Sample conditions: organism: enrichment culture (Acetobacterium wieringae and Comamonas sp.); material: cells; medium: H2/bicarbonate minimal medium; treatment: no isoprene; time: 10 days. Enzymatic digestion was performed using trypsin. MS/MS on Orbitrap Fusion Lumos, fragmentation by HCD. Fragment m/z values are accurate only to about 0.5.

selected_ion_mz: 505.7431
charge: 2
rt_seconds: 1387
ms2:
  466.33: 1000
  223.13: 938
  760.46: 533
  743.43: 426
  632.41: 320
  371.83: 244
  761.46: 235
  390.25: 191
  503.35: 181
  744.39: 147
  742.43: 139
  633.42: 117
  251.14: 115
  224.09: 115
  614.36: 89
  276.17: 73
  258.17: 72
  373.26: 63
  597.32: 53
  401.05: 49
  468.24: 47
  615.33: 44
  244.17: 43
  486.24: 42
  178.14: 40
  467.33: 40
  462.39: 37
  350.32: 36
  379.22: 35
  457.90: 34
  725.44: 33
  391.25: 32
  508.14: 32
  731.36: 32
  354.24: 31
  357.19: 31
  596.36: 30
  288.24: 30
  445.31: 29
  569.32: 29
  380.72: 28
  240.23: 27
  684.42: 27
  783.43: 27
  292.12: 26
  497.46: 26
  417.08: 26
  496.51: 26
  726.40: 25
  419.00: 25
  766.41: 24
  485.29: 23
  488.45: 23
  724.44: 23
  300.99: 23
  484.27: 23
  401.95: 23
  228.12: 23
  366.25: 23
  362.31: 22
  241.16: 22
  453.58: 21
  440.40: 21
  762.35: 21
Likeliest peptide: SYQEINEK
Confidence: 99%
Next best: none close
Mods: none
Error: +0.0 ppm
Explained intensity: 62%
Measured neutral mass: 1009.472 Da
Explained peaks: a2 = 223.13, y6 = 760.46, y6-NH3 = 743.43, y5 = 632.41, y6-H2O++ = 371.83, y6 13C = 761.46, y3 = 390.25, y4 = 503.35, y6-NH3 13C = 744.39, y6-H2O = 742.43, y5 13C = 633.42, b2 = 251.14, y5-H2O = 614.36, y2 = 276.17, y2-H2O = 258.17, y3-NH3 = 373.26, b3 = 379.22, y3 13C = 391.25, y4-H2O = 485.29